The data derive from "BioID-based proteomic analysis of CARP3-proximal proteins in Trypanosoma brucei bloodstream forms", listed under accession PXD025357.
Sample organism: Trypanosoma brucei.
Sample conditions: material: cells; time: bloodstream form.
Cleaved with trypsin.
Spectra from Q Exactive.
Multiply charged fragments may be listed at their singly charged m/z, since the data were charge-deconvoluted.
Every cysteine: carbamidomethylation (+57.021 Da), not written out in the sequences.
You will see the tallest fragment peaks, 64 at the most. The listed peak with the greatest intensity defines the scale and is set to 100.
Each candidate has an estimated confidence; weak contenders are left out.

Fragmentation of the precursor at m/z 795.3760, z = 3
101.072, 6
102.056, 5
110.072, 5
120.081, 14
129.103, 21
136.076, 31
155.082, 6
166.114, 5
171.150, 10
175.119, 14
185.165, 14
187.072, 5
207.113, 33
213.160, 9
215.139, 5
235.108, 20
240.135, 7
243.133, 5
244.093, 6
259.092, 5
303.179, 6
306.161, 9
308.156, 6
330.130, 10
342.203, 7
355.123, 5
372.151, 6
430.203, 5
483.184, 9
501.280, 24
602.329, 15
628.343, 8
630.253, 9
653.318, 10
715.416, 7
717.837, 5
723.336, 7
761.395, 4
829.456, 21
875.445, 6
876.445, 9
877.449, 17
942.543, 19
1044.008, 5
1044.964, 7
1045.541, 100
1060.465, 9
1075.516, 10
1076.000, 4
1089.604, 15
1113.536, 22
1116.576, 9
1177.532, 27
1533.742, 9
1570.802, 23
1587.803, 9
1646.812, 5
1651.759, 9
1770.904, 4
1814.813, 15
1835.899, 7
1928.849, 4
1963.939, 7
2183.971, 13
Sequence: AYADESTLVEKPGM[Oxidation]DENPFVR (90%)
Modifications: oxidation on M14
Formula: C103H158N26O37S
Error: +2.5 ppm
Explained intensity: 33%
Cleavages seen: 9 of 20
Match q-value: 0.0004
Protein match: EF-hand domain-containing protein (Tb11.02.4320, Q385C3)
Location: 291-311
Protein's organism: Trypanosoma brucei
Measured neutral mass: 2383.106 Da
Stretches of unproven order: A1-Y2, A3-D4, E5-T7, P12-D15, E16-V20
Matched peaks: 175.119 (y1), 761.395 (y6), 1177.532 (y10), 653.318 (y11 2+), 717.837 (y12 2+), 1533.742 (y13), 1646.812 (y14), 1963.939 (y17), 1075.516 (y19 2+), 235.108 (b2), 501.280 (y4-NH3), 430.203 (y7-NH3 2+), 1113.536 (y10-CH4SO), 1770.904 (y16-CH4SO), 207.113 (a2), 342.203 (int LVE), 102.056 (E immonium), 120.081 (F immonium), 136.076 (Y immonium)